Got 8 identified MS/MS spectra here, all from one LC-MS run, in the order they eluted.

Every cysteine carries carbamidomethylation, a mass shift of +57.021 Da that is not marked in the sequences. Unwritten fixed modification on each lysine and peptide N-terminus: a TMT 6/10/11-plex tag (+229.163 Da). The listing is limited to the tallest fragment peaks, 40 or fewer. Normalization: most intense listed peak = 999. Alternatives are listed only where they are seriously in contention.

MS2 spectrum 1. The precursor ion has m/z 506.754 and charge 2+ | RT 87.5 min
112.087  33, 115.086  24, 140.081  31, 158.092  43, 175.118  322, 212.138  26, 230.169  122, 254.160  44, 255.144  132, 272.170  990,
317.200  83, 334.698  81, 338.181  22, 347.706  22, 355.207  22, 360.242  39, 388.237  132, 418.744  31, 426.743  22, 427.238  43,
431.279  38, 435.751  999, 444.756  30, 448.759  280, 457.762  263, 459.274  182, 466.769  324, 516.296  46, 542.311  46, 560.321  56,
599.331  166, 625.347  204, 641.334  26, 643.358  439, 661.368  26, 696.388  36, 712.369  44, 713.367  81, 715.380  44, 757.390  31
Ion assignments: 175.12: y1 +R | 272.17: y2 +P | 317.20: b1 +S | 388.24: b2 +A | 459.27: b3 +A | 560.32: b4 +T | 158.09: y1-NH3 | 254.16: y2-H2O | 255.14: y2-NH3 | 355.21: y3-H3PO4 | 542.31: b4-H2O | 643.36: b5-H3PO4 | 360.24: a2 | 431.28: a3 | 457.76: p-H3PO4^2 | 112.09: immonium R-NH3 | 230.17: intact tag
Putative peptide: SAATT[Phospho]PR (0.99)
Formula: C36[13C]4H71N11[15N]O16P
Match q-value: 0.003
Neutral mass: 1011.493 Da

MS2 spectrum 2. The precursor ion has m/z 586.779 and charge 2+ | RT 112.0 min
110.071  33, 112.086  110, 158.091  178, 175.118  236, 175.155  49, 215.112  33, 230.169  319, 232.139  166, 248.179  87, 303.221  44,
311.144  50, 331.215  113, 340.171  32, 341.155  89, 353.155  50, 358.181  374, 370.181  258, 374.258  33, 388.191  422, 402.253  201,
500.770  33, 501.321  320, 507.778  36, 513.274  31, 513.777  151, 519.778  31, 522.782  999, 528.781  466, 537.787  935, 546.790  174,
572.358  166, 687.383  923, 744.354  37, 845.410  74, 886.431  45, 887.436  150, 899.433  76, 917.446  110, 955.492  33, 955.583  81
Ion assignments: 175.12: y1 +R | 232.14: y2 +G | 331.22: b1 +T | 402.25: b2 +A | 501.32: b3 +V | 572.36: b4 +A | 687.38: b5 +D | 158.09: y1-NH3 | 215.11: y2-NH3 | 388.19: y4-H3PO4 | 744.35: y8-H3PO4 | 303.22: a1 | 374.26: a2 | 537.79: p-H3PO4^2 | 112.09: immonium R-NH3 | 230.17: intact tag
Putative peptide: TAVADSS[Phospho]GR (0.85); else TAVADS[Phospho]SGR (0.15)
Formula: C41[13C]4H79N13[15N]O20P
Species: Chlamydomonas reinhardtii
Neutral mass: 1171.543 Da

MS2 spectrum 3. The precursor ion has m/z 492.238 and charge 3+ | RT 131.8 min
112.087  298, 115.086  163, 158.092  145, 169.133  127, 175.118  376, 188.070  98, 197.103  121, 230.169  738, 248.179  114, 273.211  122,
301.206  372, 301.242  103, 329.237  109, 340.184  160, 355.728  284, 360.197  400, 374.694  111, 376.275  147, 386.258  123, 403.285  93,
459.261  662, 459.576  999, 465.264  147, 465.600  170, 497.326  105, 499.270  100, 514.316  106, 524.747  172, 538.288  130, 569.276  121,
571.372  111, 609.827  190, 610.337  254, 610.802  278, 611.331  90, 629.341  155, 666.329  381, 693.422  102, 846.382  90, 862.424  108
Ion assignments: 175.12: y1 +R | 360.20: y4 +GAG | 340.18: y6^2 +YR | 329.24: b1 +V | 386.26: b2 +G | 514.32: b3 +Q | 629.34: b4 +D | 158.09: y1-NH3 | 499.27: y5-NH3 | 374.69: y7-H3PO4^2 | 524.75: y10-H3PO4^2 | 611.33: b4-H2O | 301.24: a1 | 459.58: p-H3PO4^3 | 112.09: immonium R-NH3 | 230.17: intact tag
Putative peptide: VGQDS[Phospho]YRGAGR (0.99)
Formula: C55[13C]4H97N19[15N]O22P
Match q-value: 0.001
Species: Chlamydomonas reinhardtii
Neutral mass: 1473.692 Da

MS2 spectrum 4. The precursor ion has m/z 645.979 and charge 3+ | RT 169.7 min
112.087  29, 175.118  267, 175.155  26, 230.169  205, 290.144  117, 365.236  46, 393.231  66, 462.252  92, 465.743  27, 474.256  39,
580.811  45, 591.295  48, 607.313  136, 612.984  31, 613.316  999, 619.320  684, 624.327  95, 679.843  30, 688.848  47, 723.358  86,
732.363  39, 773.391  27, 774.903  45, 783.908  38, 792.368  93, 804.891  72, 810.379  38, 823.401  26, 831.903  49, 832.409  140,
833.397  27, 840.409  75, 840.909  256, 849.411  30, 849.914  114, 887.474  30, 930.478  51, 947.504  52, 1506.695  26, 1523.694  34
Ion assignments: 175.12: y1 +R | 290.14: y2 +D | 947.50: y7 | 474.26: y7^2 | 580.81: y10^2 +GGV | 624.33: y11^2 +S | 688.85: y12^2 +E | 393.23: b1 +Y | 930.48: y7-NH3 | 465.74: y7-NH3^2 | 679.84: y12-H2O^2 | 723.36: y13-H3PO4^2 | 462.25: b2-H3PO4 | 591.30: b3-H3PO4 | 792.37: b6-H3PO4 | 774.90: b12-H3PO4^2 | 832.41: b13-H3PO4^2 | 365.24: a1 | 613.32: p-H3PO4^3 | 112.09: immonium R-NH3 | 230.17: intact tag
Putative peptide: YS[Phospho]ESGGVGGGKEDR (0.98)
Formula: C72[13C]8H129N20[15N]2O31P
Species: Chlamydomonas reinhardtii
Neutral mass: 1934.915 Da

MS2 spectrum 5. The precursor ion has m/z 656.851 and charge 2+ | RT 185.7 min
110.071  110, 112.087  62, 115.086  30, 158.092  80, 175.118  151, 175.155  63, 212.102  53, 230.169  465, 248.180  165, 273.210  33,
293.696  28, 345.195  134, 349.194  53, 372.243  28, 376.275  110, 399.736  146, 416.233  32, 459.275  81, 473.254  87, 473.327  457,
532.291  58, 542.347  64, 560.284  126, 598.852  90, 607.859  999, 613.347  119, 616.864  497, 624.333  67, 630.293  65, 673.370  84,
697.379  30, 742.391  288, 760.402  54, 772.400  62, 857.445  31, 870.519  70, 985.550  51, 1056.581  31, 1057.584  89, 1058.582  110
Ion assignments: 376.28: y1 +K | 473.33: y2 +P | 345.20: b1 +D | 416.23: b2 +A | 473.25: b3 +G | 560.28: b4 +S | 673.37: b5 +L | 542.35: y3-H3PO4 | 870.52: y7-H3PO4 | 742.39: b6-H3PO4 | 532.29: a4 | 607.86: p-H3PO4^2 | 230.17: intact tag
Putative peptide: DAGSLS[Phospho]PK (0.99)
Formula: C48[13C]8H96N11[15N]2O20P
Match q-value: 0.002
Species: Chlamydomonas reinhardtii
Neutral mass: 1311.687 Da

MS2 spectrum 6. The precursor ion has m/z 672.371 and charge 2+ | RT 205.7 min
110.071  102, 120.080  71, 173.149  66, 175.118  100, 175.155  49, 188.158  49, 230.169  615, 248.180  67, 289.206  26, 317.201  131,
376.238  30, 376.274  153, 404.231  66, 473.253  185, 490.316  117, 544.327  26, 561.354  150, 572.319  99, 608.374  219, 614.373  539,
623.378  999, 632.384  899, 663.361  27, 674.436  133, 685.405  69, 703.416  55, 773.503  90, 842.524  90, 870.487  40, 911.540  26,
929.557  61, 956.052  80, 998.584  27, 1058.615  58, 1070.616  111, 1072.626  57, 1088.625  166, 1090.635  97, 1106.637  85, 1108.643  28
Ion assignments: 376.27: y1 +K | 490.32: y2 +N | 561.35: y3 +A | 674.44: y4 +L | 773.50: y5 +V | 317.20: b1 +S | 404.23: b2 +S | 544.33: y3-NH3 | 842.52: y6-H3PO4 | 929.56: y7-H3PO4 | 473.25: b3-H3PO4 | 572.32: b4-H3PO4 | 685.41: b5-H3PO4 | 870.49: b7-H3PO4 | 289.21: a1 | 376.24: a2 | 623.38: p-H3PO4^2 | 663.36: p-H2O^2 | 230.17: intact tag
Putative peptide: SSS[Phospho]VLANK (0.99)
Formula: C49[13C]8H101N12[15N]2O20P
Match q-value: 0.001
Species: Chlamydomonas reinhardtii
Neutral mass: 1342.727 Da

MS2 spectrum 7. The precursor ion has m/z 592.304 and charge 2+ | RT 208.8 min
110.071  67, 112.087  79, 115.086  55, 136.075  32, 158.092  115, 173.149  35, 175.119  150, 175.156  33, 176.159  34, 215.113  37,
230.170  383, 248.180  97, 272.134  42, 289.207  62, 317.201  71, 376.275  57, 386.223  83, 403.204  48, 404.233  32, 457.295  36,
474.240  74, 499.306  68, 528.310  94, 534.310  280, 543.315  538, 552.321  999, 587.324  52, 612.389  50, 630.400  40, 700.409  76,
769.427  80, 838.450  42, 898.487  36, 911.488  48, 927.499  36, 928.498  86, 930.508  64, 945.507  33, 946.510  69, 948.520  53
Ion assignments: 175.12: y1 +R | 403.20: y5 | 474.24: y6 +A | 587.32: y7 +L | 700.41: y8 +L | 317.20: b1 +S | 158.09: y1-NH3 | 215.11: y2-NH3 | 272.13: y3-NH3 | 769.43: y9-H3PO4 | 386.22: b2-H3PO4 | 499.31: b3-H3PO4 | 612.39: b4-H3PO4 | 289.21: a1 | 543.32: p-H3PO4^2 | 112.09: immonium R-NH3 | 230.17: intact tag
Putative peptide: SS[Phospho]LLAGGGGR (0.98)
Formula: C43[13C]4H84N14[15N]O18P
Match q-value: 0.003
Species: Chlamydomonas reinhardtii
Neutral mass: 1182.593 Da

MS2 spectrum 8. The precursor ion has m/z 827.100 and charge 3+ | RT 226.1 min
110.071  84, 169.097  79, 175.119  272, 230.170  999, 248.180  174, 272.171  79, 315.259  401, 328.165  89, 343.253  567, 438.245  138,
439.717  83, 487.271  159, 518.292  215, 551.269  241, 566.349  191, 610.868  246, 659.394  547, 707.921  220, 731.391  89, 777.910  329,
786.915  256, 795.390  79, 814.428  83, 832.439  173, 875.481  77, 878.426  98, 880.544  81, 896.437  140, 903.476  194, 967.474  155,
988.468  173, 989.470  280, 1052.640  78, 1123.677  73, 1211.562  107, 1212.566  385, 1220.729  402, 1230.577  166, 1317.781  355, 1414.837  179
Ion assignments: 175.12: y1 +R | 551.27: b3 +SM[Oxidation]S | 795.39: b5 +PF | 896.44: b6 +T | 967.47: b7 +A | 438.25: y4-H3PO4 | 1052.64: y8-H3PO4 | 1123.68: y9-H3PO4 | 1220.73: y10-H3PO4 | 610.87: y10-H3PO4^2 | 1317.78: y11-H3PO4 | 659.39: y11-H3PO4^2 | 1414.84: y12-H3PO4 | 707.92: y12-H3PO4^2 | 487.27: b3-CH4SO | 731.39: b5-CH4SO | 832.44: b6-CH4SO | 878.43: b6-H2O | 903.48: b7-CH4SO | 230.17: intact tag
Putative peptide: SM[Oxidation]SPFTAPPPAGTVKPPS[Phospho]R (0.95)
Formula: C102[13C]8H178N25[15N]2O33PS
Neutral mass: 2478.278 Da

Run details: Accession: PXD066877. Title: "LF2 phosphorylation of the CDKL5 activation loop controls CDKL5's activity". The sample material stems from Chlamydomonas reinhardtii. Sample details: method: TMT 6-plex, Q Exactive Plus. The enzyme used for digestion was trypsin. Peptides were fragmented with HCD.